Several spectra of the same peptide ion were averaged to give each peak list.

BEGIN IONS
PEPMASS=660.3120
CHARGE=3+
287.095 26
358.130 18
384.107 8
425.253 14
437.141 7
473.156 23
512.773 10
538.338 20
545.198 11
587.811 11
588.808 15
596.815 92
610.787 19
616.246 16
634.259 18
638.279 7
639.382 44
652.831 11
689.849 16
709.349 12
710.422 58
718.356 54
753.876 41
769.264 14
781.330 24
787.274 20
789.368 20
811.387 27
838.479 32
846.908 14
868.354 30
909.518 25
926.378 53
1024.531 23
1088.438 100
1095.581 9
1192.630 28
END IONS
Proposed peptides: {"GGGDADAGGEPADAQATLHIR": "very strong"}
Mods: none
Chemical formula: C80H127N27O32
Theoretical neutral mass: 1977.9140 Da
Annotated peaks:
- b4, 287.095
- b5, 358.130
- y3, 425.253
- b6, 473.156
- y9++, 512.773
- y4, 538.338
- y11-H2O++, 587.811
- y11++, 596.815
- y5, 639.382
- y12-NH3++, 652.831
- y13++, 689.849
- y14-H2O++, 709.349
- y6, 710.422
- y14++, 718.356
- y15++, 753.876
- b10-H2O, 769.264
- b10, 787.274
- y16++, 811.387
- y7, 838.479
- y17++, 846.908
- y8, 909.518
- y9, 1024.531
- y10, 1095.581
- y11, 1192.630

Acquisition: Material from Zea mays was analysed. Fragmented by CID.